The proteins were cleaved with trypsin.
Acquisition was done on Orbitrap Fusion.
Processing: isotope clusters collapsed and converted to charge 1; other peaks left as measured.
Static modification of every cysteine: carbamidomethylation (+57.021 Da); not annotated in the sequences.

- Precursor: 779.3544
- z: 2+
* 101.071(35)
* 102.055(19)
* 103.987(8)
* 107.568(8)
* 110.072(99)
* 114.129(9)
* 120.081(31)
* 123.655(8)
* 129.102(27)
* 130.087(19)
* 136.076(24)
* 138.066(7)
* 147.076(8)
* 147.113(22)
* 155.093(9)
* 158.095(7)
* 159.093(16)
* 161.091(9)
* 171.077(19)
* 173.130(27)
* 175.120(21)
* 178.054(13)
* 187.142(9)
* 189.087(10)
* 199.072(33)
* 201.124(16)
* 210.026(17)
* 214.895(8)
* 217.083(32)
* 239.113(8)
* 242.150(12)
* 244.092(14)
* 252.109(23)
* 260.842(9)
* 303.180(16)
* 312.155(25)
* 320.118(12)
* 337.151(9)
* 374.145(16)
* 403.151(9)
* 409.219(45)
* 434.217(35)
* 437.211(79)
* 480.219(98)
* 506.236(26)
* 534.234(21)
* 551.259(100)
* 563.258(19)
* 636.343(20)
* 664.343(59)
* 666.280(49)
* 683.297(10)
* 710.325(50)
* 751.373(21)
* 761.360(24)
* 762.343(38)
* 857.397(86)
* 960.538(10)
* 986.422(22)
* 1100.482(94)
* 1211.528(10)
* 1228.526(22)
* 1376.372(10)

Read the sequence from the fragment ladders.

Given a precursor m/z of 779.3544 and a charge of 2+, the neutral mass equals 1556.694 Da.

y ladder as read from the C-terminus, with water plus a proton (19.018) as the base:
y1 175.120: +156.102 = R
y2 303.180: +128.060 = Q
y3 434.217: +131.037 = M
y4 563.258: +129.041 = E
y5 710.325: +147.067 = F
y6 857.397: +147.072 = F
y7 986.422: +129.025 = E
y8 1100.482: +114.060 = N
y9 1228.526: +128.044 = Q
Taking the last y ion from MH+ leaves 329.18 = residues not identified by this step

From these steps alone: [gap 329.18]QNEFFEMQR.

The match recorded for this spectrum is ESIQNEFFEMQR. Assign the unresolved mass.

- ESI: calculated 329.159, observed 329.18
The peptide's calculated mass is 1556.693 Da.

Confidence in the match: 0.99
Labelled peaks: 101.071 Q immonium, 102.055 a1, 120.081 F immonium, 158.095 y1-NH3, 175.120 y1, 189.087 a2, 199.072 b2-H2O, 217.083 b2, 303.180 y2, 312.155 b3-H2O, 434.217 y3, 563.258 y4, 683.297 b6-H2O, 710.325 y5, 857.397 y6, 986.422 y7, 1100.482 y8, 1211.528 y9-NH3, 1228.526 y9